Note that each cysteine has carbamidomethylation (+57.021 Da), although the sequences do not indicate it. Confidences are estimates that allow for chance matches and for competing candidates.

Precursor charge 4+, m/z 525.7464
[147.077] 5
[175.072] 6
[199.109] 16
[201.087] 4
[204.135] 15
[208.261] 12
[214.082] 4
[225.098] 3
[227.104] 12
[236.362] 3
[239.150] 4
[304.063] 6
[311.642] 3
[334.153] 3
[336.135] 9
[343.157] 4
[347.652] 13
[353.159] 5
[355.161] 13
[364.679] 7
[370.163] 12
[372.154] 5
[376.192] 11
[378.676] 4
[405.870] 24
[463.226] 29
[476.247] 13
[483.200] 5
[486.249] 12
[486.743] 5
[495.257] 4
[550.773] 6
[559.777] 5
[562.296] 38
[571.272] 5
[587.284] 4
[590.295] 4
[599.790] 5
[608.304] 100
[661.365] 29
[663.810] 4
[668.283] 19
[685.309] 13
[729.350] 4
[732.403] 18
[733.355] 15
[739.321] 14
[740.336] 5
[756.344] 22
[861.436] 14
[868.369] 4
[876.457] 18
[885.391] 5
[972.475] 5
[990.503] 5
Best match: QSHFANAEPEQKEQGSQGK (almost certain)
Modifications: none
Monoisotopic mass: 2098.9668 Da
Error: -4.9 ppm
Share of listed intensity explained: 65%
Precursor neutral mass: 2098.956 Da
Fragment matches: y2 = 204.135; y5 = 476.247; y7 = 733.355; y8 = 861.436; y9(2+) = 495.257; y10(2+) = 559.777; y11(2+) = 608.304; y11(3+) = 405.870; b3 = 353.159; b5 = 571.272; b6 = 685.309; b6(2+) = 343.157; b7 = 756.344; b7(2+) = 378.676; b8 = 885.391; y6-NH3 = 587.284; y9-NH3 = 972.475; y9-H2O(2+) = 486.249; y9-NH3(2+) = 486.743; y10-H2O(2+) = 550.773; y11-NH3(2+) = 599.790; y12-H2O(2+) = 663.810; b3-NH3 = 336.135; b4-NH3 = 483.200; b6-NH3 = 668.283; b6-H2O(2+) = 334.153; b7-NH3 = 739.321; b7-NH3(2+) = 370.163; b8-NH3 = 868.369; b13-NH3(2+) = 740.336; EP-CO internal = 199.109; AE internal = 201.087; SH internal = 225.098; EP internal = 227.104; PEQ internal = 355.161

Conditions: Protease for the digest: trypsin. For these measurements the instrument was Q Exactive HF and fragmentation was done by HCD.